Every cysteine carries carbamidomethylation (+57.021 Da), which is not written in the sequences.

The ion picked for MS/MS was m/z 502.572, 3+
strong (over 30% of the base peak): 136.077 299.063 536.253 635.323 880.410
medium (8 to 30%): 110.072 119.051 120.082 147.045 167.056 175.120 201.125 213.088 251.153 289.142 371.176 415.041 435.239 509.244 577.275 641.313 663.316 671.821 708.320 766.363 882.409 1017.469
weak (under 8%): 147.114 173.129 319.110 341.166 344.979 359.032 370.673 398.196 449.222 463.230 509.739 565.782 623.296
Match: YPDLHN[Deamidated]MVSLCR
Assignment confidence: near certain, 99%
Mods: deamidation on N6
Chemical formula: C64H100N18O20S2
Matched intensity: 48%
Taxon: Homo sapiens
Neutral mass: 1504.694 Da
Order not fixed by the main ion series: N6-C11
Interpreted peaks:
136.08: Y immonium
880.41: y7
671.82: y11^2+
110.07: H immonium
509.24: y8^2+
213.09: internal PD
175.12: y1
1017.47: y8
201.13: internal SL
577.28: b10-H2O^2+
251.15: internal LH
663.32: y11-NH3^2+
173.13: internal SL-CO
565.78: y9^2+
623.30: y10^2+

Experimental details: Sample origin: Homo sapiens. Proteolytic enzyme: trypsin. Fragmentation used: HCD.